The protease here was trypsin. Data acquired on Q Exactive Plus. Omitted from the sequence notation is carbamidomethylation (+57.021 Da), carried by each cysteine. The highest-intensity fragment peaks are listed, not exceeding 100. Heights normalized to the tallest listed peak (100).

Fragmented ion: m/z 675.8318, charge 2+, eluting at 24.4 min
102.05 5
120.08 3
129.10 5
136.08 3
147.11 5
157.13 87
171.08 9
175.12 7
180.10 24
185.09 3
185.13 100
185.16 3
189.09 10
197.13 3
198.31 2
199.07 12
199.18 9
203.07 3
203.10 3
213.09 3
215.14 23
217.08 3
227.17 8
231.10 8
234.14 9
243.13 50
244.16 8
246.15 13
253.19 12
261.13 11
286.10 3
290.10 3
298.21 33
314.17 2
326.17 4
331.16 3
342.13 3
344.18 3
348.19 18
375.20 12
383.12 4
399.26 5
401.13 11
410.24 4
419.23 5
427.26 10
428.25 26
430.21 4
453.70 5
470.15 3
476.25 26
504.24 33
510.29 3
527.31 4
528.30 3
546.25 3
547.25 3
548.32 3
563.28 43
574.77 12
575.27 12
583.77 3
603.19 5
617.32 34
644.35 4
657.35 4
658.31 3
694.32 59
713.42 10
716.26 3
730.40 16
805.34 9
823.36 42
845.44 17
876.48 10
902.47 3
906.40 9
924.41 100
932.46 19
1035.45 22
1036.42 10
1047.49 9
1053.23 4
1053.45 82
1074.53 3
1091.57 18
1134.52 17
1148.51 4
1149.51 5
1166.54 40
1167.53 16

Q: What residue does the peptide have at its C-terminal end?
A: K, lysine.

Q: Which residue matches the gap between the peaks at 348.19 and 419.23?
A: Difference 71.04, in line with alanine (A) (residue mass 71.04).

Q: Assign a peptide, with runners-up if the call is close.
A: ALLETEMSGANSK - almost certain, 99%

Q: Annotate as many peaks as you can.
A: 185.13 is b2, 924.41 is y9, 157.13 is a2, 1053.45 is y10, 694.32 is y7, 243.13 is internal LE, 563.28 is y6, 823.36 is y8, 1166.54 is y11, 298.21 is b3, 476.25 is y5, 215.14 is internal LE-CO, 348.19 is y3, 575.27 is y11-H2O^2+ 13C, 574.77 is y11-H2O^2+, 1036.42 is y10-NH3, 427.26 is b4, 234.14 is y2, 199.18 is internal LL-CO, 906.40 is y9-H2O, 805.34 is y8-H2O, 231.10 is internal ET, 227.17 is internal LL, 102.05 is immonium E, 419.23 is y4, 129.10 is y1-H2O, 1149.51 is y11-NH3, 453.70 is y9-H2O^2+, 147.11 is y1, 399.26 is a4, 326.17 is internal LET-H2O, 331.16 is y3-NH3, 583.77 is y11^2+, 528.30 is b5, 510.29 is b5-H2O, 546.25 is y6-NH3, 203.10 is internal ET-CO, 213.09 is internal ET-H2O, 344.18 is internal LET
Likely co-fragmented peptide: IM(ox)NTYSVVPSPK [z=2] - 244.16 is y2, 261.13 is b2, 428.25 is y4, 713.42 is y7, 876.48 is y8, 1091.57 is y10